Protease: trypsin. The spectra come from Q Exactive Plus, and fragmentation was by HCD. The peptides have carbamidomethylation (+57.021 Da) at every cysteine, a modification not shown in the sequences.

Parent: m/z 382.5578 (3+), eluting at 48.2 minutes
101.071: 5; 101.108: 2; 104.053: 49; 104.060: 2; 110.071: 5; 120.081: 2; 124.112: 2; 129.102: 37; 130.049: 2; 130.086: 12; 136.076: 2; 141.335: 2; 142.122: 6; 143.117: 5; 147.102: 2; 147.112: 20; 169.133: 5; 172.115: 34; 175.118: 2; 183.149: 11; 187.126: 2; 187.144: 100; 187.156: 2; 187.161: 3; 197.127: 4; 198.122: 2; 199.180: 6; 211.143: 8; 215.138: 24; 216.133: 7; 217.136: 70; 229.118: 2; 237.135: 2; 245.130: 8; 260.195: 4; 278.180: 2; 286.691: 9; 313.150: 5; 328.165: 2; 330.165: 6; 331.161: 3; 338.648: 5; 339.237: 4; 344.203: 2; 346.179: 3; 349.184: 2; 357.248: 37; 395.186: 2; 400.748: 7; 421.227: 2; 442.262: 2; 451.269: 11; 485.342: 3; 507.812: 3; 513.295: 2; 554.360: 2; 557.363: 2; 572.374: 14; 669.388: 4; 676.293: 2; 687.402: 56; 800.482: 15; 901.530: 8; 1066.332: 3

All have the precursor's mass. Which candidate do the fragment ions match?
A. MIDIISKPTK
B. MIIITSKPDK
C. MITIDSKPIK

C; MITIDSKPIK. Count the b and y ions that match: 5 for A, 5 for B and 15 for C.

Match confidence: 0.99
Identified fragments: 147.112: y(1); 260.195: y(2); 357.248: y(3); 485.342: y(4); 572.374: y(5); 286.691: y(5)^2; 687.402: y(6); 344.203: y(6)^2; 800.482: y(7); 400.748: y(7)^2; 901.530: y(8); 451.269: y(8)^2; 507.812: y(9)^2; 245.130: b(2); 346.179: b(3); 129.102: y(1)-H2O; 130.086: y(1)-NH3; 339.237: y(3)-H2O; 554.360: y(5)-H2O; 278.180: y(5)-NH3^2; 669.388: y(6)-H2O; 442.262: y(8)-H2O^2; 328.165: b(3)-H2O; 217.136: a(2); 183.149: int. PI-CO; 187.144: int. IT-CO; 197.127: int. IT-H2O; 198.122: int. SK-H2O; 211.143: int. PI; 215.138: int. IT; 216.133: int. SK; 229.118: int. ID; 313.150: int. DSK-H2O; 330.165: int. TID; 331.161: int. DSK; 101.108: K immonium; 104.053: M immonium